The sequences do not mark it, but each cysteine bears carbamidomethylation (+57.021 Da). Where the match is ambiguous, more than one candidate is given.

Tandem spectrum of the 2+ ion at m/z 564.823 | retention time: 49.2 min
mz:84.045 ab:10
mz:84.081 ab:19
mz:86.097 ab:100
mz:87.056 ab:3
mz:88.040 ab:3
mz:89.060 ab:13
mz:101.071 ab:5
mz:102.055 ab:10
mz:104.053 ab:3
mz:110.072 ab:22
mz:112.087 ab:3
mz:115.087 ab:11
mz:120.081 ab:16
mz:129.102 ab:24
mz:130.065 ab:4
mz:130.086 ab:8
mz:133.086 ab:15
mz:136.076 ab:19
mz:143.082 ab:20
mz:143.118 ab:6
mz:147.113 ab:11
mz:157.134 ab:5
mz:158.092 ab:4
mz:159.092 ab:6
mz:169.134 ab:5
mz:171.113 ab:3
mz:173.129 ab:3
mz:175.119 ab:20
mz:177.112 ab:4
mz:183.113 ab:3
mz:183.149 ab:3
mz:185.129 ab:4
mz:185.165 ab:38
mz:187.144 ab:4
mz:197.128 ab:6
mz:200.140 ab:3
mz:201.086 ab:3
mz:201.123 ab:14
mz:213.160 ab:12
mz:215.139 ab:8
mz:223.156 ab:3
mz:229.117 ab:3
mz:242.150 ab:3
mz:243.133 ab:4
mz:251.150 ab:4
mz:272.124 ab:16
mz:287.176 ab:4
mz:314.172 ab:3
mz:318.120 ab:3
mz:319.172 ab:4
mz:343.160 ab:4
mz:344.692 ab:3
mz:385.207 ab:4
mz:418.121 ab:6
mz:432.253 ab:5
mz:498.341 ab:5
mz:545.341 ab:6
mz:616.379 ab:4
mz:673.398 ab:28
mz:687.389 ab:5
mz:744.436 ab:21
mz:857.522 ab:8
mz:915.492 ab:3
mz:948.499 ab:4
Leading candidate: AAELAGAILSGR 99%
Molecular formula: C48H85N15O16 | Monoisotopic mass: 1127.6299 Da | Matched intensity: 52% | Bonds covered: 9 of 11 | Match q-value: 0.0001 | Order not fixed by the main ion series: S10-G11
Assigned peaks:
84.045,imm. E-H2O
86.097,imm. L/I
102.055,imm. E
112.087,imm. R-NH3
115.087,a2
143.082,b2
157.134,int LA-CO
158.092,y1-NH3
173.129,int LS-CO
175.119,y1
183.113,int LS-H2O
185.129,int LA
201.086,int AE
201.123,int LS
215.139,int EL-CO
242.150,int LAG
243.133,int EL
272.124,b3
314.172,int AEL
319.172,y3
385.207,b4
432.253,y4
545.341,y5
616.379,y6
673.398,y7
744.436,y8
857.522,y9

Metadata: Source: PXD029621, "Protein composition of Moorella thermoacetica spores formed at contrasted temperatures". The sample originates from Moorella thermoacetica ATCC 39073. Recorded for this sample: strain: ATCC 39073; material: spores; treatment: sporulation at 55 °C; medium: meat liver agar; extract: total spore protein extract. The sample was digested using trypsin. Instrument: Exactive Plus (fragmentation by HCD).